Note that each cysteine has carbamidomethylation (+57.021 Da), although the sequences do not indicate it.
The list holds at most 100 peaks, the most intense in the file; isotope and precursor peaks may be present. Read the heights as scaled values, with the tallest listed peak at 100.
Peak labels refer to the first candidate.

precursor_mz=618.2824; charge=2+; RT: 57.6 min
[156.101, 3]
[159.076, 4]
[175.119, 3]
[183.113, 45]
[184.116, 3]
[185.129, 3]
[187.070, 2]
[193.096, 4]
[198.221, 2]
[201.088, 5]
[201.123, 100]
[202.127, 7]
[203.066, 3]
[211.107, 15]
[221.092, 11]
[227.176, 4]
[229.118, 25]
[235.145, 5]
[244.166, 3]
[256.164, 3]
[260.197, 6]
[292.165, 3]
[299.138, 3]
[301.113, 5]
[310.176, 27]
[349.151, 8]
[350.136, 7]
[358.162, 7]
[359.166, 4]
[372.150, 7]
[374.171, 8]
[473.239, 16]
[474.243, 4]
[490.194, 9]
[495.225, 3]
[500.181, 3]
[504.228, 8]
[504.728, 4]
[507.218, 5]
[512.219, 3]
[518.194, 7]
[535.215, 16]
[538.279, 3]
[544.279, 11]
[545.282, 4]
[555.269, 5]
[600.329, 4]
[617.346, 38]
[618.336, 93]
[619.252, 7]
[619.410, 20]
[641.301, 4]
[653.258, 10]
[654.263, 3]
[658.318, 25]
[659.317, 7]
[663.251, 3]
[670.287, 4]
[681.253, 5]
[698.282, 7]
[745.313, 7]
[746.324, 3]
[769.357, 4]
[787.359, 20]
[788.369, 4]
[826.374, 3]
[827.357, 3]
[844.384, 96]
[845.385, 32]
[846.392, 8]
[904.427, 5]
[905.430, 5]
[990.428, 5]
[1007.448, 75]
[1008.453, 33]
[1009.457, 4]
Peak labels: y2 at 310.176; y3 at 473.239; y4 at 544.279; y5 at 658.318; y6 at 787.359; y7 at 844.384; y8 at 1007.448; y8^2+ at 504.228; b2 at 229.118; y2-H2O at 292.165; y6-H2O at 769.357; y7-H2O at 826.374; y7-NH3 at 827.357; y8-NH3 at 990.428; y8-H2O^2+ at 495.225; b2-H2O at 211.107; b3-H2O at 374.171; b7-H2O at 745.313; a2 at 201.123; internal GE-CO at 159.076; internal GE at 187.070; internal YG-CO at 193.096; internal YG at 221.092; internal GEN at 301.113; internal NAY at 349.151; internal YGE at 350.136; internal GENA at 372.150; a2 isotope at 202.127; y3 isotope at 474.243; y8^2+ isotope at 504.728; y4 isotope at 545.282; y5 isotope at 659.317; y6 isotope at 788.369; y7 isotope at 845.385; y7 2nd isotope at 846.392; y8 isotope at 1008.453; y8 2nd isotope at 1009.457
Call: EVYGENAYYK
Probability: 99%
PTMs: none
Chemical formula: C57H78N12O19
Error: -0.3 ppm
Explained intensity: 63%
Cleavages seen: 7 of 9
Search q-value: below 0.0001
Protein: Putative outer membrane protein assembly factor BamD (bamD, O67310)
Location: 286-295
Protein's organism: Aquifex aeolicus
Neutral mass: 1234.550 Da
Order taken from the database: E1-V2, Y9-K10

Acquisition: Sample from Aquifex aeolicus. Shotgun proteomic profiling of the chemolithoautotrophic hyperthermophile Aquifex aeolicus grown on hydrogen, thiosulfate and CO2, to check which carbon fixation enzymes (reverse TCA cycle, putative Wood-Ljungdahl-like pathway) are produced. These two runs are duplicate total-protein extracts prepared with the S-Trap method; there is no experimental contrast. Sample conditions: strain: VF5; material: cells; medium: SME mineral medium with thiosulfate under H2/CO2; time: late exponential phase; extract: total protein extract (5% SDS), S-Trap digestion. Proteolysis was carried out with trypsin. Acquired on Q Exactive with HCD.